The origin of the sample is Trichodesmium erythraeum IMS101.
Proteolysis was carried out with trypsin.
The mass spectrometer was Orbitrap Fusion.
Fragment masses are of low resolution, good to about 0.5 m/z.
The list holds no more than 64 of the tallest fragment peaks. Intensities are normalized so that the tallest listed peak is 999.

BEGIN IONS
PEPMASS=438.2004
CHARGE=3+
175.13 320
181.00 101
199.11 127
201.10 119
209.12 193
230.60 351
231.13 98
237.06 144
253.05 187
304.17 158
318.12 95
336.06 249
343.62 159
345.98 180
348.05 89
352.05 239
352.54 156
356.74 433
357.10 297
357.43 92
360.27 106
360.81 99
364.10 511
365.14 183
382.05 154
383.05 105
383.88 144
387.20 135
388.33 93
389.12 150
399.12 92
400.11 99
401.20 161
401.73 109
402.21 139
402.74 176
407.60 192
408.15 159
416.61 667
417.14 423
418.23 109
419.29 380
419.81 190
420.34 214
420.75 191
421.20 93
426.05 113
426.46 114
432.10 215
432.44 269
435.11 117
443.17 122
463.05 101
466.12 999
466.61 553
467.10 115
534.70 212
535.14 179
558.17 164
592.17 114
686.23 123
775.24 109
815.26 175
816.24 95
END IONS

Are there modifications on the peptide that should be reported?
No, nothing to report.

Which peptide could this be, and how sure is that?
EDHVEQDRER
Confidence in the match: 0.99

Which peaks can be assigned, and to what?
y1 (175.13) | y3(2+) (230.60) | y2 (304.17) | b3-H2O (364.10) | b3-H2O M+1 (365.14) | b3 (382.05) | y6(2+) (416.61) | prec-H2O(3+) (432.44) | y7(2+) (466.12) | y8(2+) (534.70)

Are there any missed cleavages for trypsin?
Yes, 1: after R8.

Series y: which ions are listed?
y1, y2, y3, y6, y7 and y8.

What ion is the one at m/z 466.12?
It is y7(2+) at m/z 466.12: the last 7 residues (VEQDRER), charge 2+.

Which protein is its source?
Ribulose bisphosphate carboxylase large chain (cbbL, Q10WH6), residues 352 to 361 (other genes whose proteins hold it: 1).